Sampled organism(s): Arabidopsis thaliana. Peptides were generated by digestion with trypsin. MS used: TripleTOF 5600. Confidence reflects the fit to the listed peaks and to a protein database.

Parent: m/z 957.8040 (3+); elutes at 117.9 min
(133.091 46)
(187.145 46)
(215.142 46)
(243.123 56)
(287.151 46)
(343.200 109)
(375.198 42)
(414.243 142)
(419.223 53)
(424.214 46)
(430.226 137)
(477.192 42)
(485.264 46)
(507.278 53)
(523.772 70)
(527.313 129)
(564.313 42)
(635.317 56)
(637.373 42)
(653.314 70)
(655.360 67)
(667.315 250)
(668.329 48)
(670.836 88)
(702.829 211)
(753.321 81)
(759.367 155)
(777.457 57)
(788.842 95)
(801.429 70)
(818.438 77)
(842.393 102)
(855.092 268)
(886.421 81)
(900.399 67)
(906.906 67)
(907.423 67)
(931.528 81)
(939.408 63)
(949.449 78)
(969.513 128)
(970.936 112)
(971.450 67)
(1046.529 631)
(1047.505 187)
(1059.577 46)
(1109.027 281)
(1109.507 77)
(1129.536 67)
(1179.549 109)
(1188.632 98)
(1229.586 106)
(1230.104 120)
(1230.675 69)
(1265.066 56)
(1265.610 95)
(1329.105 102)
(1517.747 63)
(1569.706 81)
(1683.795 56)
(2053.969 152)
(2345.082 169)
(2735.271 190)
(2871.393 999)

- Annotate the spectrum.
    2871.393 parent
  1109.027 y19^2+
  2345.082 y20
  2053.969 y18
  430.226 y4
  527.313 b5
  969.513 y9
  970.936 y17^2+
  343.200 b3
  1229.586 y21^2+
  842.393 y15^2+
  1188.632 b10
  886.421 y23^3+
  1569.706 y14
  931.528 b8
  818.438 b7
  801.429 y7
  1129.536 y10
  906.906 y16^2+
  1683.795 y15
  215.142 b2
  187.145 a2
  485.264 y9^2+
  1059.577 b9
  637.373 b6-18

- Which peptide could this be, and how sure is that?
  TLQALQYIQENPDEVC(+57.02)PAGWKPGEK
Reliability: near certain, 99%
Close rivals: n/a